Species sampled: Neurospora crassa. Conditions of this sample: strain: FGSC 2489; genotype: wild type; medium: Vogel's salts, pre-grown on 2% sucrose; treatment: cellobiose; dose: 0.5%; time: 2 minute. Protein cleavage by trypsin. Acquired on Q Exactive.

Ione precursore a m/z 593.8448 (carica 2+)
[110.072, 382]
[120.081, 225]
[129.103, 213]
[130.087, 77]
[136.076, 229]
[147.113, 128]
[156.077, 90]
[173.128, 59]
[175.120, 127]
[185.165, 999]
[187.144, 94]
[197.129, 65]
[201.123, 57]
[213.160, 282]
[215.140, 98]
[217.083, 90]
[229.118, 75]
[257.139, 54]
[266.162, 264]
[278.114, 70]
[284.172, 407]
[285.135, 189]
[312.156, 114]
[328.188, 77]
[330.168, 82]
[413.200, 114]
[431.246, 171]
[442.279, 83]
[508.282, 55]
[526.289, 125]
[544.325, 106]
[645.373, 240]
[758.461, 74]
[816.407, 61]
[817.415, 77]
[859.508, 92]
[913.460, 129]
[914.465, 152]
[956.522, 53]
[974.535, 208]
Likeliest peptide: VLDTITLFHK (firm, 99%)
Calculated mass: 1185.6758 Da; Precursor mass error: -0.6 ppm; Bonds covered: 8 of 9; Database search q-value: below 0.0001; Protein match: DUF1687-domain-containing protein (NCU02595, Q7SG25); Location: 9-18; Measured neutral mass: 1185.675 Da; Residues whose order the peaks leave open: V1-L2
Peaks accounted for: y1 at 147.113, y2 at 284.172, y3 at 431.246, y4 at 544.325, y5 at 645.373, y6 at 758.461, y7 at 859.508, y8 at 974.535, b2 at 213.160, b3 at 328.188, y1-H2O at 129.103, y1-NH3 at 130.087, y2-H2O at 266.162, y8-H2O at 956.522, a2 at 185.165, TI-CO internal at 187.144, TI-H2O internal at 197.129, LD-CO internal at 201.123, TI internal at 215.140, DT internal at 217.083, LD internal at 229.118, FH-CO internal at 257.139, FH internal at 285.135, LDT-H2O internal at 312.156, LDT internal at 330.168, Imm-H at 110.072, Imm-F at 120.081